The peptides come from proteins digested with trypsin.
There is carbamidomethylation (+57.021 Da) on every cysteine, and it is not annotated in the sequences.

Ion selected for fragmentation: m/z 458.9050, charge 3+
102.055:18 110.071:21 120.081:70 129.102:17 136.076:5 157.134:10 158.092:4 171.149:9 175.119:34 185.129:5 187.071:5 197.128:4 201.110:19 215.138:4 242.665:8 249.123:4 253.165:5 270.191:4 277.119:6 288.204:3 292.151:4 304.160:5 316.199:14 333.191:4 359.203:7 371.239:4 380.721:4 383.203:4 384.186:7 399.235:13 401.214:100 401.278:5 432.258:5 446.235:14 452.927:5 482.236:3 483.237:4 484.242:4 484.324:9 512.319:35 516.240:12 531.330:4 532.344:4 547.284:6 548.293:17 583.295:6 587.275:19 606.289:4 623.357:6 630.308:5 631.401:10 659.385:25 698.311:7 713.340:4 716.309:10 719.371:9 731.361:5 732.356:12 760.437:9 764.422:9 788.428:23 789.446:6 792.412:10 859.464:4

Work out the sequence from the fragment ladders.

The precursor ion (m/z 458.9050, charge 3+) has a neutral mass of 1373.693 Da.

The y ions, taken from the C-terminus, build up from water plus a proton (19.018):
y1 175.119: +156.101 = R
y2 304.160: +129.041 = E
y3 401.214: +97.054 = P
y4 516.240: +115.026 = D
y5 587.275: +71.035 = A
Final y -> MH+: 787.43 = an unresolved gap

b series read N-terminus first; origin at a proton (1.007):
b2 270.191: +269.184 = tentatively L/I + R, order unknown
b3 399.235: +129.044 = E
b4 512.319: +113.084 = L/I
b5 659.385: +147.066 = F
b6 788.428: +129.043 = E
b7 859.464: +71.036 = A

So far the sequence reads (269.184 Da)ELFEADPER, with masses in place of the unread parts. L stands for leucine or isoleucine, which have the same mass.

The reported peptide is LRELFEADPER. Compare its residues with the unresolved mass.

LR weighs 269.185, for the gap of 269.184.
Total: 1373.694 Da calculated, 1373.693 Da from the precursor.

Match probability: 0.99
Matched peaks:
E immonium	102.055
F immonium	120.081
y1-17	158.092
y1	175.119
int AD	187.071
y3(2+)	201.110
int FE-28	249.123
b2-17	253.165
b2	270.191
int FE	277.119
y2	304.160
a3	371.239
y3-18	383.203
y3-17	384.186
b3	399.235
y3	401.214
a4	484.324
b4	512.319
y4	516.240
y5	587.275
b5	659.385
y6-18	698.311
a6	760.437
b6	788.428
b7	859.464